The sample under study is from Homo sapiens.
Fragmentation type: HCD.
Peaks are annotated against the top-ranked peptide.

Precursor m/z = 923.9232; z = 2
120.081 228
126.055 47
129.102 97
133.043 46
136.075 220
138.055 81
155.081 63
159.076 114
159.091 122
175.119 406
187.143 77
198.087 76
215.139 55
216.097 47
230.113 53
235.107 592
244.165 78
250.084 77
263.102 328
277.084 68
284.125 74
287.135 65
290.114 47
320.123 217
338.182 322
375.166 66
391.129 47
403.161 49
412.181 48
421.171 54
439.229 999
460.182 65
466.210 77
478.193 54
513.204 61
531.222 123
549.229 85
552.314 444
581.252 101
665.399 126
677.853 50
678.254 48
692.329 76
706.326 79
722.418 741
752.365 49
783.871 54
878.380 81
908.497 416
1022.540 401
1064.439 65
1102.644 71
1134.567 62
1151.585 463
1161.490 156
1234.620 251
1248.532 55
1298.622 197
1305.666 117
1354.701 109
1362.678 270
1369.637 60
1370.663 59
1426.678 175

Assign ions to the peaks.
175.119 = y1, 338.182 = y2, 439.229 = y3, 552.314 = y4, 665.399 = y5, 722.418 = y6, 908.497 = y7, 1022.540 = y8, 1151.585 = y9, 1298.622 = y10, 1426.678 = y12, 263.102 = b2, 320.123 = b3, 421.171 = b4, 478.193 = b5, 549.229 = b6, 1134.567 = y9-17, 1234.620 = y10-64, 1362.678 = y12-64, 783.871 = y14-18(2+), 403.161 = b4-18, 460.182 = b5-18, 531.222 = b6-18, 678.254 = b7-18, 235.107 = a2, 159.076 = internal GT, 187.143 = internal IT-28, 198.087 = internal GTG-18, 215.139 = internal IT, 216.097 = internal GTG, 230.113 = internal TGA, 277.084 = internal M[+15.9949]E, 287.135 = internal GTGA, 391.129 = internal M[+15.9949]EN, 120.081 = F immonium, 136.075 = Y immonium, 159.091 = W immonium

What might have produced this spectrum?
DFGTGAM[+15.9949]ENWGLITYR
Conf.: 99%